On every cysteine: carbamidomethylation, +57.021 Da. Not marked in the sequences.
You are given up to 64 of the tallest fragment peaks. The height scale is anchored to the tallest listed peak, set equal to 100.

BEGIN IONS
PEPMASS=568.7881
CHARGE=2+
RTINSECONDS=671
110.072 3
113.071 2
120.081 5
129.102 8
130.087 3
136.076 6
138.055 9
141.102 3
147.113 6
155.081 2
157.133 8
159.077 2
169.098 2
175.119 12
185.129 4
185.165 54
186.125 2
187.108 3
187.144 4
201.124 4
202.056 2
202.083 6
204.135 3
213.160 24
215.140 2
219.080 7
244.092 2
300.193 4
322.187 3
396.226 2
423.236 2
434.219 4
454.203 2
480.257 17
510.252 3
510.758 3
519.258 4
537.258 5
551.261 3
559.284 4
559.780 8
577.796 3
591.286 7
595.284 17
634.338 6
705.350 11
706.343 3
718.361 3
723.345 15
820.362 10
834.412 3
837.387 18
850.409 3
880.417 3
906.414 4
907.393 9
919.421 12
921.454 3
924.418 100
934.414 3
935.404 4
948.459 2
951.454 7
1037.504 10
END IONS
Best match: VLSNQDGTFR
How sure: 99%
Other candidates: none in contention
Modifications: none | Formula: C48H77N15O17 | Precursor mass error: -0.5 ppm | Explained intensity: 67% | Cleavages seen: 9 of 9 | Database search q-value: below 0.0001 | Neutral mass: 1135.562 Da | Residues whose order the peaks leave open: none
Ion assignments:
120.081	Imm-F
159.077	internal GT
175.119	y1
185.165	a2
201.124	internal LS
202.083	internal SN
213.160	b2
244.092	internal QD
300.193	b3
322.187	y2
396.226	b4-H2O
423.236	y3
454.203	y8-NH3 2+
480.257	y4
510.252	y9-H2O 2+
510.758	y9-H2O 2+ isotope
519.258	y9 2+
559.780	prec-H2O 2+
595.284	y5
723.345	y6
820.362	y7-NH3
837.387	y7
906.414	y8-H2O
907.393	y8-NH3
924.418	y8
1037.504	y9

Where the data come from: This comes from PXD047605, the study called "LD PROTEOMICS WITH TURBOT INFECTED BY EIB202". In terms of species, the sample is from Scophthalmus maximus. Sample details: material: liver lipid droplets; time: 48 hours post-injection; treatment: PBS injection (control). Proteins were proteolysed with trypsin. Instrument = Q Exactive HF; fragmentation = HCD.